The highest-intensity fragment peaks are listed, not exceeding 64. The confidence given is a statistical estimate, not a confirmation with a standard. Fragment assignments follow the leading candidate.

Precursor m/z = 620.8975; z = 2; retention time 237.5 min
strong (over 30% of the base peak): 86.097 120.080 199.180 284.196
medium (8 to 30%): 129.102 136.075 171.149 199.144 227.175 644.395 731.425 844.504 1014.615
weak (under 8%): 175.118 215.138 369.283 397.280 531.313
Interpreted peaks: 531.313 [y5] | 644.395 [y6 +I] | 731.425 [y7 +S] | 844.504 [y8 +L] | 1014.615 [y10 +GL] | 227.175 [b2 +LL] | 284.196 [b3 +G] | 397.280 [b4 +L] | 129.102 [y1-H2O] | 199.180 [a2] | 369.283 [a4] | 86.097 [Imm-L/I]
Top candidate: LLGLLSIGDLVK
Confidence: 0.95
Could also be: n/a
Mods: none | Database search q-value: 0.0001 | Protein: CBS domain-containing protein (PP_0202, Q88RD0) | Position in protein: 114-125 | Protein's organism: Pseudomonas putida | Observed mass: 1239.780 Da | Stretches of unproven order: G8-K12

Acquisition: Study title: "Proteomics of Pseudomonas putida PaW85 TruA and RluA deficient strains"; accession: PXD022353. The sample under study is from Pseudomonas putida KT2440. Sample conditions: strain: PaW85 (KT2440 isogenic); material: whole cells; genotype: truA deletion; medium: M9 glucose + casamino acids; time: mid-log phase. Protease used: trypsin. What were the spectra measured on? LTQ Orbitrap XL.